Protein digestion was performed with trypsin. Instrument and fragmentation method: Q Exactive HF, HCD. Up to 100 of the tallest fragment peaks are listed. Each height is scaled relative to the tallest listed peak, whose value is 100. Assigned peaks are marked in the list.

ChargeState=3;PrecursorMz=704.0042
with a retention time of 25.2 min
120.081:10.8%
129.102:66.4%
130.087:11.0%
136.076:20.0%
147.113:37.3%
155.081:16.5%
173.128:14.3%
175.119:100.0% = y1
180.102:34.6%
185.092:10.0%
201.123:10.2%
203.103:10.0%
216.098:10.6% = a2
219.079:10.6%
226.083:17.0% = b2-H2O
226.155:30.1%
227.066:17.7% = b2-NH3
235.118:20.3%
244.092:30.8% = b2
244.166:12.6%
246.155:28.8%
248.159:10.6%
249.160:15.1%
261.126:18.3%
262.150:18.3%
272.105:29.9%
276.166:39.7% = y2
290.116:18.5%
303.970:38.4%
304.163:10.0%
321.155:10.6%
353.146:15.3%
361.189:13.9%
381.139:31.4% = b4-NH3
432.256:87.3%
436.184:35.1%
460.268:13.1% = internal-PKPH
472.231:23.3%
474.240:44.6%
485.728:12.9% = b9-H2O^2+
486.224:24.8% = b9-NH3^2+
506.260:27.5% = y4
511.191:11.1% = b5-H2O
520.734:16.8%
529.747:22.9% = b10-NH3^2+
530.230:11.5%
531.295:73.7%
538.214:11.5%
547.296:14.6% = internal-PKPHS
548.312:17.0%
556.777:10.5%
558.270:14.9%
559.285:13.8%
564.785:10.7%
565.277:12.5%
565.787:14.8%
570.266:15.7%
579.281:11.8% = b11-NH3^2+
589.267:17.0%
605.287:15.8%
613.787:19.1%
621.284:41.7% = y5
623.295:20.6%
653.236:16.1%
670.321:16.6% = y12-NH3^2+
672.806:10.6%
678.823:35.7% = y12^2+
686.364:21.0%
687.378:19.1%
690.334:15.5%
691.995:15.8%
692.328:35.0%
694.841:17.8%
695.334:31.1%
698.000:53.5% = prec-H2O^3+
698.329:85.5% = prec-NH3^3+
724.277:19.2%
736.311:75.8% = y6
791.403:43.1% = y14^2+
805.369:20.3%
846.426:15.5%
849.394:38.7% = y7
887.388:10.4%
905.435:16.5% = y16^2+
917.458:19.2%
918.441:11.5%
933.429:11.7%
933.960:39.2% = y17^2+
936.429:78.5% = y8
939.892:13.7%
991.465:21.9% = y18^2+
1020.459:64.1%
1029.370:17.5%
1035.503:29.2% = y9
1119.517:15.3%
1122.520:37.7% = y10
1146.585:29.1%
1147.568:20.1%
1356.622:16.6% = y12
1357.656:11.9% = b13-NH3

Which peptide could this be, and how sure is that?
QDGPMPKPHSVSLN(+0.98)DTETR (confidence 99%)